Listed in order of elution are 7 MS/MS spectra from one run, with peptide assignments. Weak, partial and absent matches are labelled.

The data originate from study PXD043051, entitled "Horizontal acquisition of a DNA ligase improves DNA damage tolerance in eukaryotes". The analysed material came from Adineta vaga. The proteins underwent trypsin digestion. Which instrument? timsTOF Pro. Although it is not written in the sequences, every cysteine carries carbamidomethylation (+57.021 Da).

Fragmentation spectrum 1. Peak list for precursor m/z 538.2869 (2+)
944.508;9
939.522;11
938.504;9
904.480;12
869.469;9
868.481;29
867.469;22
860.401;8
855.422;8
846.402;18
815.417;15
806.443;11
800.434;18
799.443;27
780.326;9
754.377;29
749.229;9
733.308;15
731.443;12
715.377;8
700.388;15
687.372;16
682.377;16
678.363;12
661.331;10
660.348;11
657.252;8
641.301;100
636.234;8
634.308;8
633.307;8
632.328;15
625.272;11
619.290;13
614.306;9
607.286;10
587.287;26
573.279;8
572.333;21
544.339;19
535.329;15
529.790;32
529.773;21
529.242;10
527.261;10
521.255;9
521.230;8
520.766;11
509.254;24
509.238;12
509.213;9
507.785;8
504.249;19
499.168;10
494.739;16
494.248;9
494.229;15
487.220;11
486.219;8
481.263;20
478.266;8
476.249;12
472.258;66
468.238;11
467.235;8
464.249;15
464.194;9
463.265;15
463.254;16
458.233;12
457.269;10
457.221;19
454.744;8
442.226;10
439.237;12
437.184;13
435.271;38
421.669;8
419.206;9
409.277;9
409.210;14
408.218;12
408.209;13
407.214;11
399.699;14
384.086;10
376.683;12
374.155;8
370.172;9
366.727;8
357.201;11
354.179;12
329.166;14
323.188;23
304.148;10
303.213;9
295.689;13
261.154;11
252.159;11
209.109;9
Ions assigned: 261.154: y2 +KN, 504.249: y4 +QD, 641.301: y5 +H, 754.377: y6 +I, 867.469: y7 +L, 938.504: y8 +A, 435.271: b4, 572.333: b5 +H, 700.388: b6 +Q, 815.417: b7 +D, 408.209: b7²⁺, 472.258: b8²⁺ +K, 487.220: y4-NH3, 682.377: b6-H2O, 399.699: b7-NH3²⁺, 463.254: b8-H2O²⁺, 544.339: a5, 529.773: prec-NH3²⁺
Suggested sequence: HALIHQDKN (firm)
Bonds covered: 8 of 8; Observed mass: 1074.559 Da; Cleavage: one end was not made by the enzyme

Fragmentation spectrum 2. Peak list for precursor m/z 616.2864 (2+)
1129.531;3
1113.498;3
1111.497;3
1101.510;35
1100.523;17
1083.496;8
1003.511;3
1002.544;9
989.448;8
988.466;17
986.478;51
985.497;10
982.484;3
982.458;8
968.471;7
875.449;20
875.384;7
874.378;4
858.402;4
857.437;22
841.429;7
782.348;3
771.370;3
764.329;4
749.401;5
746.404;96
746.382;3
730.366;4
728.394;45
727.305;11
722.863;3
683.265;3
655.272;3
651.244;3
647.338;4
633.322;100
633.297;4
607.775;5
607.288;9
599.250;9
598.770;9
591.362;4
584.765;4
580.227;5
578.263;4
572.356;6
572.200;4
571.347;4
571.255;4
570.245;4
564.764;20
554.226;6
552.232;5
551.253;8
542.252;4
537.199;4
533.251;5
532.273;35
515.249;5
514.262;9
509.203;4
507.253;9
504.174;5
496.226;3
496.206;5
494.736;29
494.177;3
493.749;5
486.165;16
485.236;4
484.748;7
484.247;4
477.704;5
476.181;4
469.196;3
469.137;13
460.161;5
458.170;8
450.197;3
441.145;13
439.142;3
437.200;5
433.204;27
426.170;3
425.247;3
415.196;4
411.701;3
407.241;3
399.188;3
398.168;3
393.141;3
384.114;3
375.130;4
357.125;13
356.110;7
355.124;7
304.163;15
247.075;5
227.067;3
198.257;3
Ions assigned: 304.163: y2 +ER, 433.204: y3 +E, 532.273: y4 +V, 633.322: y5 +T, 746.404: y6 +L, 875.449: y7 +E, 1003.511: y8 +Q, 1100.523: y9 +D(-h2o), 357.125: b3 +MD(-h2o)Q, 486.165: b4 +E, 599.250: b5 +L, 415.196: y3-H2O, 514.262: y4-H2O, 515.249: y4-NH3, 728.394: y6-H2O, 857.437: y7-H2O, 985.497: y8-H2O, 986.478: y8-NH3, 493.749: y8-NH3²⁺, 1083.496: y9-NH3, 542.252: y9-NH3²⁺, 469.137: b4-NH3, 683.265: b6-NH3, 782.348: b7-NH3, 458.170: a4, 571.255: a5, 607.288: prec-H2O²⁺, 607.775: prec-NH3²⁺, 355.124: internal D(-h2o)QE
Suggested sequence: MD(-h2o)QELTVEER (tentative); alternatively MDQE(-h2o)LTVEER (speculative)
Observed mass: 1230.558 Da

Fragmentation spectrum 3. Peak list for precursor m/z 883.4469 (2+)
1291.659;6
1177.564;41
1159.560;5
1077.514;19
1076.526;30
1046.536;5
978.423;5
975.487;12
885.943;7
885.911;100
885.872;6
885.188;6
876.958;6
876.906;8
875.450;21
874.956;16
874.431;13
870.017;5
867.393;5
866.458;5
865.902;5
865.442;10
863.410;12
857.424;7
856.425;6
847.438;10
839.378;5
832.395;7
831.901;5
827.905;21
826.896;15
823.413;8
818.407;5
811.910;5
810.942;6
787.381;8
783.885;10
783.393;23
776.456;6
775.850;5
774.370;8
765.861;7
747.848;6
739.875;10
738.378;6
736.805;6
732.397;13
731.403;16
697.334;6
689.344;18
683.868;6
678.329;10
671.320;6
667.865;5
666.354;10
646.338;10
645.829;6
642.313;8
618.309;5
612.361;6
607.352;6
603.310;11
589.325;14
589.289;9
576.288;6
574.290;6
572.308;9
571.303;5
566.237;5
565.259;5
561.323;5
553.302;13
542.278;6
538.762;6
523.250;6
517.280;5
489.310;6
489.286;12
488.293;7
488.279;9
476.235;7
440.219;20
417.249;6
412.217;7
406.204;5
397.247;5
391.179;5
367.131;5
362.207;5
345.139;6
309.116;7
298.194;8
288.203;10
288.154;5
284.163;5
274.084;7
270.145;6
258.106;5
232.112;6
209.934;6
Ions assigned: 288.203: y2 +LR, 417.249: y3 +E, 488.279: y4 +A, 603.310: y5 +D, 731.403: y6 +K, 975.487: y8 +ED, 1076.526: y9 +T, 538.762: y9²⁺, 1177.564: y10 +T, 589.289: y10²⁺, 288.154: b3 +LSS, 689.344: b7, 1159.560: y10-H2O, 774.370: y14-NH3²⁺, 270.145: b3-H2O, 874.431: prec-NH3²⁺
Suggested sequence: LSSNSVTTEDKDAELR selected as M+1 (good)
Bonds covered: 9 of 15; Observed mass: 1764.879 Da (M+1 peak)

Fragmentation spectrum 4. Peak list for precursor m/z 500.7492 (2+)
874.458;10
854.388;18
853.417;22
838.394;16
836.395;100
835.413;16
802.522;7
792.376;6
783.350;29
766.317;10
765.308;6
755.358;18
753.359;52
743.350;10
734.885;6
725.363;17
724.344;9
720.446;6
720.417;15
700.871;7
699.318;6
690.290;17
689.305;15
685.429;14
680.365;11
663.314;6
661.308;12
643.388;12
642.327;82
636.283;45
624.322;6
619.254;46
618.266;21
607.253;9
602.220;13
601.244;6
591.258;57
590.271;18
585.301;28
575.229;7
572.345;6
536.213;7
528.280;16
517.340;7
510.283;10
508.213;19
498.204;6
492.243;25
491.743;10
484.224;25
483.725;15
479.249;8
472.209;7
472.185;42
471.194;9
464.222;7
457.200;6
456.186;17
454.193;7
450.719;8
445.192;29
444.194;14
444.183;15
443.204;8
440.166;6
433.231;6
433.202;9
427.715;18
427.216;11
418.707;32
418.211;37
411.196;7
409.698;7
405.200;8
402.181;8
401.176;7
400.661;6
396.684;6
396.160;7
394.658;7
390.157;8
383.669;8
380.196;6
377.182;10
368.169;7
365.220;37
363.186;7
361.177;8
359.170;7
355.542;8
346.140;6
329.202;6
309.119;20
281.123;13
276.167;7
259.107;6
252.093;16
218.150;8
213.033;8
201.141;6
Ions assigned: 218.150: y2 +AK, 365.220: y3 +F, 528.280: y4 +Y, 585.301: y5 +G, 642.327: y6 +G, 725.363: y7 +T(-h2o), 363.186: y7²⁺, 853.417: y8 +Q, 427.216: y8²⁺, 359.170: b3 +FQT(-h2o), 636.283: b6 +GGY, 783.350: b7 +F, 854.388: b8 +A, 835.413: y8-H2O, 836.395: y8-NH3, 418.211: y8-H2O²⁺, 418.707: y8-NH3²⁺, 259.107: b2-NH3, 456.186: b5-NH3, 618.266: b6-H2O, 619.254: b6-NH3, 766.317: b7-NH3, 755.358: a7, 491.743: prec-H2O²⁺, 492.243: prec-NH3²⁺
Suggested sequence: FQT(-h2o)GGYFAK (good)
Bonds covered: 8 of 8; Observed mass: 999.484 Da

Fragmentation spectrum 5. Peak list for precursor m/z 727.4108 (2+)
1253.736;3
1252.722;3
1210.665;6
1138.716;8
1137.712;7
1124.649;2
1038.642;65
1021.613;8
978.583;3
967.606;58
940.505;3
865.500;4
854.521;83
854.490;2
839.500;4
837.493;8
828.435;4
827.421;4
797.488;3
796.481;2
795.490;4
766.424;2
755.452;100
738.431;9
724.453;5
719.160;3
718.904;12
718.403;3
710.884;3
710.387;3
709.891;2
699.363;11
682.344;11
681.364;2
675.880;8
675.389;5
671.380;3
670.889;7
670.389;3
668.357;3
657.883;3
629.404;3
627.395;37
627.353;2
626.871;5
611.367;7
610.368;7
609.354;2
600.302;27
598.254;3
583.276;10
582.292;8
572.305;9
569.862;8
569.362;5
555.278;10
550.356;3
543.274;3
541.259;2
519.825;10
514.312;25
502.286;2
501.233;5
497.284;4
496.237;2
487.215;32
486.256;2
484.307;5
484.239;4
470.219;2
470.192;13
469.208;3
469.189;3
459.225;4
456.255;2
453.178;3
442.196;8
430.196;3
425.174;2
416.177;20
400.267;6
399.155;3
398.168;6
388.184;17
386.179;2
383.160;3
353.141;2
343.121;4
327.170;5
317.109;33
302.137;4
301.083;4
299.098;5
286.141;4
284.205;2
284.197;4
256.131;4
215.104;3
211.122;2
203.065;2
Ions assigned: 400.267: y3 +RPK, 514.312: y4 +N, 627.395: y5 +L, 755.452: y6 +Q, 854.521: y7 +V, 967.606: y8 +L, 484.307: y8²⁺, 1038.642: y9 +A, 519.825: y9²⁺, 1137.712: y10 +V, 569.362: y10²⁺, 626.871: y11²⁺ +N(deam), 670.389: y12²⁺ +S, 317.109: b3 +NSN(deam), 416.177: b4 +V, 487.215: b5 +A, 600.302: b6 +L, 699.363: b7 +V, 827.421: b8 +Q, 940.505: b9 +L, 1210.665: b11 +NR, 497.284: y4-NH3, 610.368: y5-NH3, 738.431: y6-NH3, 837.493: y7-NH3, 1021.613: y9-NH3, 299.098: b3-H2O, 398.168: b4-H2O, 399.155: b4-NH3, 469.208: b5-H2O, 470.192: b5-NH3, 582.292: b6-H2O, 583.276: b6-NH3, 681.364: b7-H2O, 682.344: b7-NH3, 388.184: a4, 572.305: a6, 718.403: prec-H2O²⁺, 718.904: prec-NH3²⁺, 203.065: internal SN(deam), 215.104: internal N(deam)V, 284.197: internal VAL, 286.141: internal N(deam)VA, 302.137: internal SN(deam)V, 1138.716: y10+i
Suggested sequence: NSN(deam)VALVQLNRPK (good)
Bonds covered: 11 of 12; Observed mass: 1452.807 Da

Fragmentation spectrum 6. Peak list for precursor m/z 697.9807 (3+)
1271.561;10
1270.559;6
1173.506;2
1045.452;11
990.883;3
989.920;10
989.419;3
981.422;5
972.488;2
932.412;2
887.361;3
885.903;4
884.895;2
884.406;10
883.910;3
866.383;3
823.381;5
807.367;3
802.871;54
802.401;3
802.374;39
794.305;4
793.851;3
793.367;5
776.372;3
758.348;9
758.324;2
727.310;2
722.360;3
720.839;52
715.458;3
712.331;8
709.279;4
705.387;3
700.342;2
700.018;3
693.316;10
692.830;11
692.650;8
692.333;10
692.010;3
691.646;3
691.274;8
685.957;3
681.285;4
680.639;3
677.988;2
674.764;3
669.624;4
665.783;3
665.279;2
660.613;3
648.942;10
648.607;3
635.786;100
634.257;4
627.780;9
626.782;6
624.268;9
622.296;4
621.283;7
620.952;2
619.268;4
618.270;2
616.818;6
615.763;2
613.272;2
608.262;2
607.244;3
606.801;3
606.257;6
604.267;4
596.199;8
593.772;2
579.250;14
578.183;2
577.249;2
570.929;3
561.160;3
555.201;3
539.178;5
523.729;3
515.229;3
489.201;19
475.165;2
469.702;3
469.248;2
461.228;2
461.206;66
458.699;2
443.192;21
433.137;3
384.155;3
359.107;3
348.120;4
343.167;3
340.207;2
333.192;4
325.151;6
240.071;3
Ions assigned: 333.192: y2 +WK, 621.283: y4 +QC, 758.348: y5 +H, 1045.452: y8 +GTE, 1173.506: y9 +Q, 1270.559: y10 +P, 635.786: y10²⁺, 692.333: y11²⁺ +L, 720.839: y12²⁺ +G, 802.374: y13²⁺ +Y, 883.910: y14²⁺ +Y, 989.920: y16²⁺ +N(-nh3)D, 489.201: b4, 709.279: b6 +YG, 604.267: y4-NH3, 626.782: y10-H2O²⁺, 712.331: y12-NH3²⁺, 793.367: y13-H2O²⁺, 793.851: y13-NH3²⁺, 932.412: y15-H2O²⁺, 981.422: y16-NH3²⁺, 634.257: b5-H2O, 691.274: b6-H2O, 727.310: b13-H2O²⁺, 461.206: a4, 681.285: a6, 384.155: internal YYG, 539.178: internal N(-nh3)DYY, 555.201: internal EHQC, 692.830: y11²⁺+i, 802.871: y13²⁺+i, 1271.561: y10+i
Suggested sequence: LN(-nh3)DYYGLPQGTEHQCWK (tentative); alternatively IN(-nh3)DYYGLPQGTEHQCWK (speculative)
Observed mass: 2090.920 Da

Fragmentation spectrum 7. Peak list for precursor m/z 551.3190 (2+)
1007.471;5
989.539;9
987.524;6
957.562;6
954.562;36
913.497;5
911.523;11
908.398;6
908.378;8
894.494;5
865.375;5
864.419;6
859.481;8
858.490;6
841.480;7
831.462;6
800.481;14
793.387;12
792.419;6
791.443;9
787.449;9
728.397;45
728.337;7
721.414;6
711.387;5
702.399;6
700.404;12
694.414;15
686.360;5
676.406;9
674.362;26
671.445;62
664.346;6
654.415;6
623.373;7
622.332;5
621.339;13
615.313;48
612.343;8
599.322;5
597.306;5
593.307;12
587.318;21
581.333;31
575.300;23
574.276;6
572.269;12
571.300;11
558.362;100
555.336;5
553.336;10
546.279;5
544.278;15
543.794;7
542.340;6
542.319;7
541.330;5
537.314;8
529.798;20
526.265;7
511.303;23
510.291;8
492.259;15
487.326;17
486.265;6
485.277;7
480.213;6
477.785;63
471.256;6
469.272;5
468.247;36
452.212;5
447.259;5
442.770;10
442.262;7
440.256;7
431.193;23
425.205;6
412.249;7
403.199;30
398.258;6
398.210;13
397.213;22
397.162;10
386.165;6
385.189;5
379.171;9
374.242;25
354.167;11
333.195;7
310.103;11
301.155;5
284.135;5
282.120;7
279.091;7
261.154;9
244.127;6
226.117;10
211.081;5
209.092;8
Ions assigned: 261.154: y2 +NK, 374.242: y3 +I, 487.326: y4 +I, 558.362: y5 +A, 671.445: y6 +I, 800.481: y7 +E, 442.262: y8²⁺ +T(-h2o), 954.562: y9 +A, 477.785: y9²⁺, 431.193: b4, 544.278: b5 +I, 615.313: b6 +A, 728.397: b7 +I, 841.480: b8 +I, 244.127: y2-NH3, 541.330: y5-NH3, 654.415: y6-NH3, 469.272: y9-NH3²⁺, 284.135: b3-H2O, 526.265: b5-H2O, 597.306: b6-H2O, 403.199: a4, 587.318: a6, 700.404: a7, 542.319: prec-H2O²⁺
Suggested sequence: FAT(-h2o)EIAIINK (good)
Bonds covered: 8 of 9; Observed mass: 1100.623 Da